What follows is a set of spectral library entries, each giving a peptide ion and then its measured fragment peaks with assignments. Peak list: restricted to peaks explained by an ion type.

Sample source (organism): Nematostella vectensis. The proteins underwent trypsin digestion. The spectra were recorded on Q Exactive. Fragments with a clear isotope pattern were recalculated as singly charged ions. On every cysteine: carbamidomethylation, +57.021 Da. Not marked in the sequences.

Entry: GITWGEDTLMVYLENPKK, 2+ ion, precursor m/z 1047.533
147.1128,11 = y_1
159.0918,44 = imm(W)
171.1130,17 = b_2
226.1548,14 = internal-PK
260.1394,18 = internal-TW-CO
272.1590,21 = b_3
288.1335,16 = internal-TW
372.2606,23 = y_3
440.2299,13 = b_4-H2O
486.3053,19 = y_4
615.3474,14 = y_5
728.4344,16 = y_6
891.4938,63 = y_7
962.4803,25 = y_16++
990.5571,37 = y_8
1121.5978,58 = y_9
1234.6877,28 = y_10
1335.7339,30 = y_11
1450.7599,31 = y_12
1579.7969,44 = y_13
1636.8239,100 = y_14
1822.9071,52 = y_15
2094.0579,96 = prec
Reliability: 99%

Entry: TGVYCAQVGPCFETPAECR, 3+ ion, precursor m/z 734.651
175.1193,8 = y_1
258.0905,10 = internal-PC
258.1446,12 = b_3
315.1117,12 = internal-GPC
335.1488,19 = y_2
360.1304,6 = internal-CAQ
535.2296,10 = y_4
632.2816,100 = y_5
633.7643,6 = y_10++
780.3347,10 = b_7
844.3605,9 = y_7-H2O
862.3711,34 = y_7
879.4034,15 = b_8
918.4138,5 = b_9-H2O
936.4204,9 = b_9
1009.4383,24 = y_8
1169.4661,9 = y_9
1266.5171,5 = y_10
1305.5327,6 = y_11-H2O
1323.5548,10 = y_11
Reliability: 99%

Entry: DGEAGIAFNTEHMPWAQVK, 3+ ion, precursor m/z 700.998
145.0608,13 = a_2
147.1128,15 = y_1
173.0558,33 = b_2
187.0712,13 = internal-GE
201.0867,13 = internal-EA
242.1498,38 = internal-AGI
246.1815,12 = y_2
284.0878,15 = b_3-H2O
302.0979,47 = b_3
313.1867,45 = internal-AGIA
412.1458,11 = b_5-H2O
430.1581,16 = b_5
728.4088,64 = y_6
859.4456,26 = y_7
996.5076,32 = y_8
1226.5948,11 = y_10
1340.6388,20 = y_11
1487.7070,46 = y_12
1558.7441,100 = y_13
1671.8270,23 = y_14
1728.8429,86 = y_15
1799.8857,63 = y_16
Reliability: 99%